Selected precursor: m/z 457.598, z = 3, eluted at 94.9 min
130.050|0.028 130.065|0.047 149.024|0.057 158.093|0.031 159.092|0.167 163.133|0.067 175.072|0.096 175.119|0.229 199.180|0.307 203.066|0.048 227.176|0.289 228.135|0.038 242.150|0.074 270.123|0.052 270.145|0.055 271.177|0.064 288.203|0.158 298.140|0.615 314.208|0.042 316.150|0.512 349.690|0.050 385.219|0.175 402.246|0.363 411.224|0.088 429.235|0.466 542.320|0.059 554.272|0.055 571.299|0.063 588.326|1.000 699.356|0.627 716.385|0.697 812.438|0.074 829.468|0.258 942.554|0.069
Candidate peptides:
1) DSLLIIQWNIR [confident, 99%]
Matched intensity: 94%; Backbone bonds with an ion: 9 of 10; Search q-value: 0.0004; Protein: Myosin-7 (Myh7, Q91Z83); Residues: 809-819; Taxon: Mus musculus; Observed mass: 1369.772 Da
Fragment annotation:
mz,ion
158.093,y1-NH3
159.092,immonium W
175.072,a2
175.119,y1
199.180,LL-CO internal
203.066,b2
227.176,LL internal
228.135,NI internal
242.150,IQ internal
271.177,y2-NH3
288.203,y2
298.140,b3-H2O
314.208,SLL internal
316.150,b3
385.219,y3-NH3
402.246,y3
411.224,b4-H2O
429.235,b4
542.320,b5
571.299,y4-NH3
588.326,y4
699.356,y5-NH3
716.385,y5
812.438,y6-NH3
829.468,y6
942.554,y7

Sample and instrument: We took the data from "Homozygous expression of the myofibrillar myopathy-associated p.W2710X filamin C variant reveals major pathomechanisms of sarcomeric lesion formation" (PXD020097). Species: Mus musculus. Experimental condition: material: soleus muscle fiber sarcoplasm, laser-microdissected; extract: tryptic digest. The enzyme used for digestion was trypsin. Instrument of acquisition: Q Exactive.